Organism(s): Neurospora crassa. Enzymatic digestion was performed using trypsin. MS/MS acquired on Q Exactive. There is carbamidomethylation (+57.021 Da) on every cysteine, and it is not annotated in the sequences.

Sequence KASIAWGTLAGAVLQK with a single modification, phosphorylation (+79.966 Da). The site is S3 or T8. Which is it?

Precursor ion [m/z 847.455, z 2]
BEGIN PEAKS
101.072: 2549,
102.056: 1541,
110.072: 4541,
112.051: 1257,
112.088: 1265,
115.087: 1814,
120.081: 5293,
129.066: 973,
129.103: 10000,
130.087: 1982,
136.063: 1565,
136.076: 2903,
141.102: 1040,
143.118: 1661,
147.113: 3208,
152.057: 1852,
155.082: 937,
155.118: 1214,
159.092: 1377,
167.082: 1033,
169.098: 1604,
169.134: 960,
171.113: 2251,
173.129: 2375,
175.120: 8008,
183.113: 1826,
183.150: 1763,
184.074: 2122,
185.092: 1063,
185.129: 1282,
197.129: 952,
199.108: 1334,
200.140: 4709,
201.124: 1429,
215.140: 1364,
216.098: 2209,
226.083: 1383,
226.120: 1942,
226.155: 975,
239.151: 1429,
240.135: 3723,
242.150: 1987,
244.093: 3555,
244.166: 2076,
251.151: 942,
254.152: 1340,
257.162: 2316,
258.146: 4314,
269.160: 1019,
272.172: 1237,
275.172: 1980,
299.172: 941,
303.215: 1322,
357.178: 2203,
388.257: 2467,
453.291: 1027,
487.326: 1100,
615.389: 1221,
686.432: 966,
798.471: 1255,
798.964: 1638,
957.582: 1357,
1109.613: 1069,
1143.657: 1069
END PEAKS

The modification resides on S3; written in full, KAS[+79.9663]IAWGTLAGAVLQK. Take y10 at 957.582 and y11 at 1143.657: this evidence fits S3 and not T8.

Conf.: 0.99
Peak annotations: 147.113 y1; 275.172 y2; 388.257 y3; 487.326 y4; 615.389 y6; 686.432 y7; 957.582 y10; 1143.657 y11; 200.140 b2; 129.103 y1-18; 130.087 y1-17; 257.162 y2-18; 258.146 y2-17; 183.113 b2-17; 269.160 b3-98; 453.291 b5-98; 1109.613 b12-98; 798.471 p-98^2; 242.150 LAG internal; 299.172 AGAV internal; 101.072 imm(Q); 159.092 imm(W)